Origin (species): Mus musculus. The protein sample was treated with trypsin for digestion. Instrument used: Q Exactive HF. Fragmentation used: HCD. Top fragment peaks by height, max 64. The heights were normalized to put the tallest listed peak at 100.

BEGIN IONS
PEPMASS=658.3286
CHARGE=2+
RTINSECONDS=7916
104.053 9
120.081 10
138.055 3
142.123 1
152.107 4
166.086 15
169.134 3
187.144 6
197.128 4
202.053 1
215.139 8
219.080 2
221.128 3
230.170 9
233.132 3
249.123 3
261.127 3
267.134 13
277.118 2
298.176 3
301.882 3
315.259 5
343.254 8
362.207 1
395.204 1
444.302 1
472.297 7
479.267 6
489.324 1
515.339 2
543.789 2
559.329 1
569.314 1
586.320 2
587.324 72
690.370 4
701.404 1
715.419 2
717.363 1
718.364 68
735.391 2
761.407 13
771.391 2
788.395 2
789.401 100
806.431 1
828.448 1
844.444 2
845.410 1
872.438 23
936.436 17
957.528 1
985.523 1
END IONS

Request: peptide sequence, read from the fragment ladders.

For precursor m/z 658.3286 and charge 2+: neutral mass 1314.643 Da.

b series (read from the N-terminus; start 1.007, a proton):
b1 343.254: +342.247 = L/I with the terminal +229.16
b2 472.297: +129.043 = E
b3 587.324: +115.027 = D
b4 718.364: +131.040 = M
b5 789.401: +71.037 = A
b6 936.436: +147.035 = M(+15.99)
Going from the last b ion to the whole peptide (MH+ minus water): 361.20 = an unread stretch

What the steps support is (+229.16)-LEDMAM(+15.99)[361.20 Da]; they leave the rest open. Mass does not tell L from I, so L stands for either.

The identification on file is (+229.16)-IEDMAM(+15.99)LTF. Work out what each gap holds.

361.20 Da is LTF, whose residues add up to 361.200.
Whole peptide: calculated 1314.640 Da, measured 1314.643.

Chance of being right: 99%
Matched peaks:
b5+	789.401
b3+	587.324
b4+	718.364
b6-CH4SO+	872.438
b6+	936.436
y1+	166.086
a5+	761.407
y2+	267.134
Imm-F	120.081
Imm-M	104.053
cleaved tag	230.170
b1+	343.254
internal LT	215.139
b2+	472.297
internal LT-CO	187.144
a1+	315.259
a4+	690.370
internal LT-H2O	197.128
internal M(+15.99)L-CO	233.132
y2-H2O+	249.123
internal M(+15.99)L	261.127
b5-H2O+	771.391
internal AM(+15.99)	219.080
y3-H2O+	362.207
a3+	559.329
a2+	444.302
b3-H2O+	569.314
b7-CH4SO+	985.523